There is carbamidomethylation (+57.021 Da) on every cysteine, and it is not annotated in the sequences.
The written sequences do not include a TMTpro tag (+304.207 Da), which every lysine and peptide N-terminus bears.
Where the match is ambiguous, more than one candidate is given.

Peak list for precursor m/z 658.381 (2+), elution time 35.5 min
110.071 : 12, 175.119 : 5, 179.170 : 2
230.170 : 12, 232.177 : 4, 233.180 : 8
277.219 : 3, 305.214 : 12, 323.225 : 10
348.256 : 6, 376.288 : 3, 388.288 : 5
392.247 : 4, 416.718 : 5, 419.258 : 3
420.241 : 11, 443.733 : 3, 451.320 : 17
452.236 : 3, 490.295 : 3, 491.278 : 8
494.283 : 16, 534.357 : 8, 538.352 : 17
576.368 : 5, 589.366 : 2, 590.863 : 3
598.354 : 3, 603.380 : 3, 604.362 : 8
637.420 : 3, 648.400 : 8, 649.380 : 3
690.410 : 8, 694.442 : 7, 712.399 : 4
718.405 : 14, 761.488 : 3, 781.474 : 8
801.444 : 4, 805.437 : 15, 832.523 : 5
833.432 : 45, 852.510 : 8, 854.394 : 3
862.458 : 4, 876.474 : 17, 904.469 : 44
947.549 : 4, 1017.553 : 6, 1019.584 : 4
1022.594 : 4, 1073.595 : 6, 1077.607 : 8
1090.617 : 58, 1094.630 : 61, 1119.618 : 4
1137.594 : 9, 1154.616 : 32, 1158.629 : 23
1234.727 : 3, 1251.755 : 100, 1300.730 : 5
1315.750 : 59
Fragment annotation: 305.214 [cleaved tag] | 348.256 [a1] | 451.320 [y1] | 534.357 [y2-CH4SO] | 576.368 [a3] | 598.354 [y2] | 604.362 [b3] | 648.400 [y4-CH4SO] | 649.380 [precursor-H2O++] | 690.410 [a5] | 712.399 [y4] | 718.405 [b5] | 801.444 [b6-CH4SO] | 1315.750 [precursor]
Likeliest peptide: AVEGGM[Oxidation]K - strong, 90%
Modifications: oxidation on M6 | Molecular formula: C44[13C]14H100N10[15N]4O17S | Theoretical neutral mass: 1314.7463 Da | Intensity explained: 20% | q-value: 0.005 | Precursor neutral mass: 1314.747 Da

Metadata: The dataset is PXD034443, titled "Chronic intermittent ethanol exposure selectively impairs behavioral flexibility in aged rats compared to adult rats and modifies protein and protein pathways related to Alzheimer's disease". Species sampled: Rattus norvegicus. Conditions of this sample: material: hippocampus; time: aged (70 weeks old at start); tmt mix: ethanol gavage and water gavage rats; fraction: 4. Digested with trypsin. Spectra were acquired on Q Exactive HF.